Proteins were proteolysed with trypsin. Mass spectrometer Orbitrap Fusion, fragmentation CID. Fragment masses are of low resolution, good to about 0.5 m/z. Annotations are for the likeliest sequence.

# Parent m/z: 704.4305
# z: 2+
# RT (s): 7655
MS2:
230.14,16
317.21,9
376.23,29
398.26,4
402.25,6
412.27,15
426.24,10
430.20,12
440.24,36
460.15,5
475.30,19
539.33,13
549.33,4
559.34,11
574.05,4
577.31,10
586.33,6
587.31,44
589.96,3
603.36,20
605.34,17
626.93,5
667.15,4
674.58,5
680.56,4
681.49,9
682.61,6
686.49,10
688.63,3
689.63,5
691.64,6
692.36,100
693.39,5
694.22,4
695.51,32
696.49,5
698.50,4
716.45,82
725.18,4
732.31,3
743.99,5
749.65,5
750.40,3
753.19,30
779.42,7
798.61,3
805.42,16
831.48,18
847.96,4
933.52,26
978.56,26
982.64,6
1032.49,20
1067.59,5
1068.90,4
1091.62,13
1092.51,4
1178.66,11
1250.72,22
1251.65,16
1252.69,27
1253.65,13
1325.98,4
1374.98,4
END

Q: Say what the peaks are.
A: 376.23 = y1, 475.30 = y2, 603.36 = y3, 716.45 = y4, 831.48 = y5, 978.56 = y6, 1091.62 = y7, 317.21 = b1, 430.20 = b2, 577.31 = b3, 692.36 = b4, 805.42 = b5, 933.52 = b6, 1032.49 = b7, 586.33 = y3-NH3, 698.50 = y4-H2O, 412.27 = b2-H2O, 559.34 = b3-H2O, 402.25 = a2, 549.33 = a3, 695.51 = prec-H2O++, 693.39 = b4 isotope, 1092.51 = y7 isotope

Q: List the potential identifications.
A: [TMT6plex]-SLFDIQVK[TMT6plex] [confident]

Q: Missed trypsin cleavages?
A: No.